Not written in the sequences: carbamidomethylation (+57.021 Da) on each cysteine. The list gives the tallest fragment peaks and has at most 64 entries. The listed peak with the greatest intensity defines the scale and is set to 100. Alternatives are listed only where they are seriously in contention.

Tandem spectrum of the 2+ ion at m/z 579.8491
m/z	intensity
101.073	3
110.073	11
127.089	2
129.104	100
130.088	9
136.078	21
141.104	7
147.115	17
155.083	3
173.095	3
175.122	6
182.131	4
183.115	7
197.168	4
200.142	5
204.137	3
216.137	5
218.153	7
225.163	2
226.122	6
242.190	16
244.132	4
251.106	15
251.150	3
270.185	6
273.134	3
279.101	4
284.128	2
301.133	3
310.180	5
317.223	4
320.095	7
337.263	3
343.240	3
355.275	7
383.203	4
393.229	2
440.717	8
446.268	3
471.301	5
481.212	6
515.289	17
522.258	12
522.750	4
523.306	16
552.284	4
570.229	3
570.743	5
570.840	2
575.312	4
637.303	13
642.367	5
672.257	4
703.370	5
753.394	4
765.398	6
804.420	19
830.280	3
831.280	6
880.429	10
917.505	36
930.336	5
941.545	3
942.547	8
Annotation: [(147.12, "y1"), (218.15, "y2"), (317.22, "y3"), (446.27, "y4"), (575.31, "y5"), (703.37, "y6"), (804.42, "y7"), (917.51, "y8"), (523.31, "y9++"), (242.19, "b2"), (355.28, "b3"), (941.55, "b8"), (129.10, "y1-H2O"), (130.09, "y1-NH3"), (200.14, "y2-H2O"), (225.16, "b2-NH3"), (337.26, "b3-H2O"), (570.84, "precursor-H2O++"), (343.24, "int(KLT)"), (471.30, "int(KLTQ)"), (101.07, "imm. Q")]
Interpretation: LKLTQEEVAK
Chance of being right: 99%
Molecular formula: C51H91N13O17 | Precursor error: +15.6 ppm | Matched intensity: 51% | Cleavages seen: 9 of 9 | Measured neutral mass: 1157.684 Da

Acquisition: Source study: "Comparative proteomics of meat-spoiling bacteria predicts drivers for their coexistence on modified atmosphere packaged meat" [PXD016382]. Peptides were generated by digestion with trypsin. Instrument: Q Exactive HF-X (fragmentation by HCD).